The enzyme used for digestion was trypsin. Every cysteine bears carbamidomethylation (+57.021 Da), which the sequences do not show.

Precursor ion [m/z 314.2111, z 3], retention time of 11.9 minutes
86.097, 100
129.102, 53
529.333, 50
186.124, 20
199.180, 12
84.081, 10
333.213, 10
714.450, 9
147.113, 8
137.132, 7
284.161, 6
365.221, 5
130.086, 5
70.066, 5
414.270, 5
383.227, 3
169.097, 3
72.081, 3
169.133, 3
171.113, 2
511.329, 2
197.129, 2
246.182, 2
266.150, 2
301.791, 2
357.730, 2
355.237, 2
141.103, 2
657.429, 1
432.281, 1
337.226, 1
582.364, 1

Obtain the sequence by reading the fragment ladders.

The precursor at m/z 314.2111 with charge 3+ has a neutral mass of 939.611 Da.

The y series is read from the C-terminus and starts from water plus a proton (19.018):
y1 147.113: +128.095 = K
y2 246.182: +99.069 = V
y3 333.213: +87.031 = S
y4 432.281: +99.068 = V
y5 529.333: +97.052 = P
y6 657.429: +128.096 = K
y7 714.450: +57.021 = G
Subtract the last y ion from the whole peptide (MH+): 226.17 = a gap consistent with L/I + L/I

Putting the steps together: (226.17 Da)GKPVSVK. This is not a full sequence.

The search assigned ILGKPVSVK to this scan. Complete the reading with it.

The gap of 226.17 is IL, calculated 226.168.
The whole peptide comes to 939.612 Da, against 939.611 measured.

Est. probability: 99%
What each peak is: 70.066 = imm. P, 72.081 = imm. V, 84.081 = imm. K-17, 86.097 = imm. L/I, 129.102 = y1-18, 130.086 = y1-17, 147.113 = y1, 169.133 = int(PV-28), 171.113 = int(LG), 186.124 = int(GK), 197.129 = int(PV), 199.180 = a2, 246.182 = y2, 266.150 = int(PVS-18), 284.161 = int(PVS), 333.213 = y3, 357.730 = y7^2+, 383.227 = int(PVSV), 414.270 = y8^2+, 432.281 = y4, 511.329 = y5-18, 529.333 = y5, 657.429 = y6, 714.450 = y7